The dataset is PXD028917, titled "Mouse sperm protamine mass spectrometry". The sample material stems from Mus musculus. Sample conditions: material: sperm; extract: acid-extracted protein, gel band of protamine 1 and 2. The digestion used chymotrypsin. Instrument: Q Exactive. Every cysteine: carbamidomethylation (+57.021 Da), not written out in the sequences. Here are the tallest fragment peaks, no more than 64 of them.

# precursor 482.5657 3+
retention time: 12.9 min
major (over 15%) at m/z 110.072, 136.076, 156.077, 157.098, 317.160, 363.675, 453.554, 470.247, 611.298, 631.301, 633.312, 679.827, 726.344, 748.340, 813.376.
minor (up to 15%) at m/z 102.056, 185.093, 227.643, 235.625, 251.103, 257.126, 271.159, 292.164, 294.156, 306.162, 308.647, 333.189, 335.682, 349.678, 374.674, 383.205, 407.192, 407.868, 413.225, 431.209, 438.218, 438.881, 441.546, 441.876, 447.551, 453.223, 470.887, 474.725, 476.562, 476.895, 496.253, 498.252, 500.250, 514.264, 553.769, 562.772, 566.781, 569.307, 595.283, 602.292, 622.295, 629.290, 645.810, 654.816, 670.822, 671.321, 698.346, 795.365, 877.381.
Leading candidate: SPERVEDYGRTH
How sure: secure, 99%
Also possible: none
Elemental formula: C60H92N20O22
Intensity explained: 80%
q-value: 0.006
Source protein: Protamine-2 (Prm2, P07978)
Protein positions: 33-44
Taxon: Mus musculus
Observed mass: 1444.675 Da
Cleavage: one end was not made by the enzyme
Order not fixed by the main ion series: none
Peak labels:
ion	m/z
imm E	102.056
imm H	110.072
imm Y	136.076
y(1)	156.077
a(2)	157.098
b(2)	185.093
b(4)(2+)	235.625
y(2)	257.126
y(5)-NH3(2+)	308.647
y(5)(2+)	317.160
b(6)(2+)	349.678
y(6)(2+)	374.674
PER internal	383.205
b(7)(2+)	407.192
y(3)	413.225
y(4)-NH3	453.223
y(11)(3+)	453.554
y(4)	470.247
precursor-H2O(3+)	476.562
precursor-NH3(3+)	476.895
RVED internal	500.250
ERVE internal	514.264
y(9)(2+)	566.781
b(5)	569.307
b(10)(2+)	595.283
y(10)-H2O(2+)	622.295
y(10)(2+)	631.301
y(5)	633.312
b(11)(2+)	645.810
y(11)-H2O(2+)	670.822
y(11)-NH3(2+)	671.321
y(11)(2+)	679.827
b(6)	698.346
PERVED internal	726.344
y(6)	748.340
b(7)-H2O	795.365
b(7)	813.376
y(7)	877.381